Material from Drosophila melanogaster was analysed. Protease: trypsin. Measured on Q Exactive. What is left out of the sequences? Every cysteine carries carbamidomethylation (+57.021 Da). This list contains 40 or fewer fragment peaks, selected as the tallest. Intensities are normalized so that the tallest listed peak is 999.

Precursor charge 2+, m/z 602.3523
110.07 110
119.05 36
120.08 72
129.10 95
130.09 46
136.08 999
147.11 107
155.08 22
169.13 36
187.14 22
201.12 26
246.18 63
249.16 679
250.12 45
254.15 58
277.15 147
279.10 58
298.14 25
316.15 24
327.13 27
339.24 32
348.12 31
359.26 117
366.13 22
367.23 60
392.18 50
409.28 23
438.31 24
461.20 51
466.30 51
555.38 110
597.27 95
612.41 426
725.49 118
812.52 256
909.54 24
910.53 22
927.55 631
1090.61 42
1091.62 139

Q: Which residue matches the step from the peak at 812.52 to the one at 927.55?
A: Here the gap is 115.03, a match for aspartate (D) with its residue mass of 115.03.

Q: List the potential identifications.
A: LYDSLGPVLVK
Confidence in the match: 99%

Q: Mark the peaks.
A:
ion	m/z
y(1)-H2O	129.10
y(1)-NH3	130.09
Y immonium	136.08
y(1)	147.11
int. GP	155.08
int. SL	201.12
y(2)	246.18
a(2)	249.16
int. GPV	254.15
b(2)	277.15
int. YD	279.10
int. DSL-H2O	298.14
int. DSL	316.15
int. YDS-H2O	348.12
y(3)	359.26
int. YDS	366.13
int. LGPV	367.23
b(3)	392.18
int. PVLV	409.28
b(4)-H2O	461.20
y(5)	555.38
y(6)	612.41
y(7)	725.49
y(8)	812.52
y(9)-H2O	909.54
y(9)-NH3	910.53
y(9)	927.55
y(10)	1090.61